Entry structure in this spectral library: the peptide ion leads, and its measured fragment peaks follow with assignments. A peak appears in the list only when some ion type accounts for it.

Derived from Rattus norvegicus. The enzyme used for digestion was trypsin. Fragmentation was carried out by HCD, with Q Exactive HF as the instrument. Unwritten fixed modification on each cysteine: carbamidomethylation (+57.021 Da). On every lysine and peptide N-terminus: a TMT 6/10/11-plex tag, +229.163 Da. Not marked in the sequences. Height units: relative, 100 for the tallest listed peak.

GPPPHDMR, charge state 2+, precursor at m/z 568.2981
110.072=7 = H immonium,
112.087=7 = R-NH3 immonium,
158.093=3 = y(1)-NH3,
175.119=29 = y(1),
230.170=30 = intact tag,
259.196=3 = a(1),
287.191=12 = b(1),
306.160=100 = y(2),
384.242=6 = b(2),
415.721=10 = b(6)++,
421.186=4 = y(3),
544.250=10 = internal-PPPHD,
559.295=5 = prec-H2O++,
559.780=6 = prec-NH3++,
687.410=4 = a(5),
715.415=6 = b(5),
830.435=44 = b(6),
849.402=10 = y(7)
Estimated probability: 95%

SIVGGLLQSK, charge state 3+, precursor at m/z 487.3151
101.072=12 = Q immonium,
216.098=2 = internal-QS,
230.171=20 = intact tag,
232.158=3 = y(2)++,
242.150=8 = internal-LQ,
287.181=18 = y(3)-H2O++,
296.188=2 = y(3)++,
317.202=5 = b(1),
376.276=51 = y(1),
402.292=3 = a(2),
430.288=13 = b(2),
445.301=3 = y(2)-H2O,
463.309=86 = y(2),
529.356=12 = b(3),
573.357=12 = y(3)-H2O,
574.342=27 = y(3)-NH3,
586.376=10 = b(4),
591.368=62 = y(3),
615.406=4 = a(5),
643.399=100 = b(5),
686.439=2 = y(4)-H2O,
687.427=2 = y(4)-NH3,
704.453=8 = y(4),
728.488=28 = a(6),
756.483=84 = b(6),
869.569=12 = b(7)
Estimated probability: 99%

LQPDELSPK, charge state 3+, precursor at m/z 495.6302
101.071=6 = Q immonium,
102.056=33 = E immonium,
230.170=38 = intact tag,
237.169=28 = y(2)++,
342.131=14 = internal-PDE,
343.255=17 = b(1),
376.276=47 = y(1),
471.313=47 = b(2),
473.329=100 = y(2),
560.361=24 = y(3),
563.306=8 = y(8)-NH3++,
683.392=26 = b(4),
784.446=7 = a(5),
812.437=54 = b(5),
925.509=7 = b(6)
Estimated probability: 99%

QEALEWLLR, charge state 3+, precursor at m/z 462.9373
102.056=30 = E immonium,
158.092=7 = y(1)-NH3,
159.092=41 = W immonium,
175.119=43 = y(1),
230.171=25 = intact tag,
271.177=8 = y(2)-NH3,
285.673=7 = y(4)-NH3++,
288.203=26 = y(2),
358.229=20 = b(1),
384.258=5 = y(3)-NH3,
401.288=38 = y(3),
415.254=5 = y(6)++,
459.278=6 = a(2),
487.272=81 = b(2),
530.315=12 = a(3),
558.309=100 = b(3),
587.367=72 = y(4),
643.399=5 = a(4),
671.393=33 = b(4),
698.399=12 = y(5)-H2O,
716.410=47 = y(5),
800.433=22 = b(5),
829.492=9 = y(6)
Estimated probability: 99%

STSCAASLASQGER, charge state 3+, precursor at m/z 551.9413
101.072=52 = Q immonium,
133.043=14 = C(cam) immonium,
175.119=52 = y(1),
230.171=88 = intact tag,
361.186=16 = y(3),
576.275=56 = y(5),
647.312=100 = y(6),
665.314=45 = b(4),
736.353=41 = b(5),
760.399=24 = y(7),
807.391=22 = b(6),
847.429=43 = y(8),
876.406=39 = b(7)-H2O,
894.420=25 = b(7),
918.466=13 = y(9)
Estimated probability: 99%